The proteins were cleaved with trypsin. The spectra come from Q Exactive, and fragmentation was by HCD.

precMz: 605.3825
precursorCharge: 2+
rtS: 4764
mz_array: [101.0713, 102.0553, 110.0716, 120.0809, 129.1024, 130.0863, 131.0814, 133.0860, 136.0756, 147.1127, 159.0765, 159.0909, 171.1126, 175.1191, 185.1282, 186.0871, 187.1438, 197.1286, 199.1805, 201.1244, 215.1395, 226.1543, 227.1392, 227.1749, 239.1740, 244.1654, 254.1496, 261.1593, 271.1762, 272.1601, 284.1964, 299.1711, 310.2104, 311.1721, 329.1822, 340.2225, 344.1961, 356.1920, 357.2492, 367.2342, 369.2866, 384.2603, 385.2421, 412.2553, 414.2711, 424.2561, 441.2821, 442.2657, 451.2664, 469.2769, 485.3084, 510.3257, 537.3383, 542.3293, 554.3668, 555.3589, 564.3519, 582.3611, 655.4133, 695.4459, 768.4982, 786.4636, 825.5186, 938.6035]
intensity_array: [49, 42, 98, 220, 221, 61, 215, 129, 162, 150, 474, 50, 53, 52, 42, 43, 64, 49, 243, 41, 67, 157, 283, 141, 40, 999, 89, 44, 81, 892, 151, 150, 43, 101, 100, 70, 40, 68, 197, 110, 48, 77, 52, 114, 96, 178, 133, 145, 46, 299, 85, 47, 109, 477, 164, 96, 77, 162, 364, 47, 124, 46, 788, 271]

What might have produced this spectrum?
1. SALLGLLGGALPK	0.99

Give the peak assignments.
m/z 129.10: y1-18
m/z 130.09: y1-17
m/z 131.08: a2
m/z 147.11: y1
m/z 159.08: b2
m/z 171.11: internal LG
m/z 185.13: internal AL
m/z 186.09: internal GGA
m/z 199.18: internal LL-28
m/z 226.15: y2-18
m/z 227.14: y2-17
m/z 227.17: internal LL
m/z 244.17: y2
m/z 254.15: b3-18
m/z 272.16: b3
m/z 284.20: internal LLG
m/z 299.17: internal LGGA
m/z 340.22: y3-17
m/z 357.25: y3
m/z 367.23: b4-18
m/z 385.24: b4
m/z 414.27: a5
m/z 424.26: b5-18
m/z 442.27: b5
m/z 485.31: y5
m/z 537.34: b6-18
m/z 542.33: y6
m/z 655.41: y7
m/z 768.50: y8
m/z 825.52: y9
m/z 938.60: y10

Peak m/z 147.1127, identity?
mz=147.1127; ion=y1; description=the last residue (K), charge 1+

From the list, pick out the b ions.
b2, b3, b4 and b5.